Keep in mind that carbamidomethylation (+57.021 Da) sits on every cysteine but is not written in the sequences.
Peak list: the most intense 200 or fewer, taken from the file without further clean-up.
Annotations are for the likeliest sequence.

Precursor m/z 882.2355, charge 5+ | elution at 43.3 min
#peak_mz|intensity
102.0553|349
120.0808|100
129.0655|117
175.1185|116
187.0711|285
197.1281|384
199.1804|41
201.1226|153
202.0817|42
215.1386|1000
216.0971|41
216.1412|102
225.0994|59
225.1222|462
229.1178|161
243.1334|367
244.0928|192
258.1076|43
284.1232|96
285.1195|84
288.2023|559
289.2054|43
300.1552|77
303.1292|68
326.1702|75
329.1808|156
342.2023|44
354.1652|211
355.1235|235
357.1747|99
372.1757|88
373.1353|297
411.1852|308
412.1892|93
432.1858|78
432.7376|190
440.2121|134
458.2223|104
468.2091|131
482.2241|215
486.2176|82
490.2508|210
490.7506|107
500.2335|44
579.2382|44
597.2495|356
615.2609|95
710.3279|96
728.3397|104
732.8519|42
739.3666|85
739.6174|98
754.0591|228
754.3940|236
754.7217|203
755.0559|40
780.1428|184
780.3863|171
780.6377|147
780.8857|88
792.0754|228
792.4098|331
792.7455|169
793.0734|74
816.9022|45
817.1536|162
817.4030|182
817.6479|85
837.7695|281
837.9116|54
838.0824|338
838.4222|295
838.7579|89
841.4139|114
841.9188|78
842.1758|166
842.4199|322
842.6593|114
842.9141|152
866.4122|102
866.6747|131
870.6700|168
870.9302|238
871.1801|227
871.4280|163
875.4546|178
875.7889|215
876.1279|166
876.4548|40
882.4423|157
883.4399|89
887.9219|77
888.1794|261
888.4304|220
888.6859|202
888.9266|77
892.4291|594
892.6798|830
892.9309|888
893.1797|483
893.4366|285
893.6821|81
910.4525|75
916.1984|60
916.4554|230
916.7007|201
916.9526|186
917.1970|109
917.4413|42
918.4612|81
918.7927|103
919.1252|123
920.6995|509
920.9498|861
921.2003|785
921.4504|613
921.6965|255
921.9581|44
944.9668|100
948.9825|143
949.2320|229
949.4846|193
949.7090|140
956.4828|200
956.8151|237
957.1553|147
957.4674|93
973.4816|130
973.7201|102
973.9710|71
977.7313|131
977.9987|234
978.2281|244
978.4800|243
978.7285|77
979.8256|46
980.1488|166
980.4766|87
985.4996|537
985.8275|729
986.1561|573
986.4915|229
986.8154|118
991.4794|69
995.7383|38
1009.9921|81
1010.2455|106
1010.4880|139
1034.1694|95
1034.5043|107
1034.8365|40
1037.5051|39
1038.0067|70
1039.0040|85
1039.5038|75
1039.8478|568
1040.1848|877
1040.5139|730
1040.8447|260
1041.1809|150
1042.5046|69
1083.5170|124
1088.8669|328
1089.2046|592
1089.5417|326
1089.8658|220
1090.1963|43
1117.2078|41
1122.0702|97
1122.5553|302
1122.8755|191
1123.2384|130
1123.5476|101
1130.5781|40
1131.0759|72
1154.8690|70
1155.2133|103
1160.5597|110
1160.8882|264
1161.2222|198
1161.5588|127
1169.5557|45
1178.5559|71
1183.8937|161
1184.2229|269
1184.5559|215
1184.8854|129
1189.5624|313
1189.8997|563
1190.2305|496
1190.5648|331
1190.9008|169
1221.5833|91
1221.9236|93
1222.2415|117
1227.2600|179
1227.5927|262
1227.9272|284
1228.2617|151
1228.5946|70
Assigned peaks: 102.06 a1, 120.08 imm. F, 175.12 y1, 215.14 a2, 216.14 a2 13C, 225.12 b2-18, 243.13 b2, 244.09 int GAD, 258.11 int EGA, 285.12 int SNT-18, 288.20 y2, 289.21 y2 13C, 300.16 int LEG, 303.13 int SNT, 329.18 int QTV, 342.20 int DIL, 354.17 b3-18, 357.17 int NEL, 372.18 b3, 373.14 int EGAD, 411.19 b4-18, 412.19 int TFY, 432.74 y6^2, 482.22 b5-18, 486.22 int PTASE, 490.25 y7^2, 490.75 y7^2 13C, 500.23 b5, 597.25 b6-18, 615.26 b6, 710.33 b7-18, 728.34 b7, 732.85 y12^2, 754.06 y19^3, 754.39 y19^3 13C, 754.72 y19^3 13C2, 755.06 y19^3 13C3, 792.08 y20^3, 792.41 y20^3 13C, 792.75 y20^3 13C2, 793.07 y20^3 13C3, 837.77 y21^3, 875.45 y22^3, 875.79 y22^3 13C, 876.13 y22^3 13C2, 876.45 y22^3 13C3, 910.45 b9-18, 918.46 y23^3, 918.79 y23^3 13C, 919.13 y23^3 13C2, 956.48 y24^3, 956.82 y24^3 13C, 957.16 y24^3 13C2, 985.50 y25^3, 985.83 y25^3 13C, 986.16 y25^3 13C2, 986.49 y25^3 13C3, 1039.85 y26^3, 1040.18 y26^3 13C, 1040.51 y26^3 13C2, 1040.84 y26^3 13C3, 1042.50 b10, 1088.87 y27^3, 1089.20 y27^3 13C, 1089.54 y27^3 13C2, 1122.07 y19-17^2, 1122.56 y28^3, 1130.58 y19^2, 1131.08 y19^2 13C, 1160.56 y29^3, 1160.89 y29^3 13C, 1161.22 y29^3 13C2, 1161.56 y29^3 13C3, 1227.26 y31^3, 1227.59 y31^3 13C, 1227.93 y31^3 13C2, 1228.26 y31^3 13C3
Ranked matches: {"ELEGADILSNTFYSNELHNPLQTVTRPTASEDRYQELR": "near certain, 99%"}
Monoisotopic mass: 4406.1415 Da
Precursor mass error: -0.1 ppm
Explained intensity: 44%
Species: Homo sapiens
Measured neutral mass: 4406.141 Da
Order not shown by the fragments: E1-L2, G4-A5, L8-S9, P20-R26, P27-E31, R33-E36

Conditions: Sample source (organism): Homo sapiens. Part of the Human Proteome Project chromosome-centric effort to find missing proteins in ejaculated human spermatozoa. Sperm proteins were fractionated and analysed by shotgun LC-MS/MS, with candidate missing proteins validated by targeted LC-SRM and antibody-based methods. Conditions of this sample: material: ejaculated spermatozoa. Digest: trypsin. Frag. method: HCD.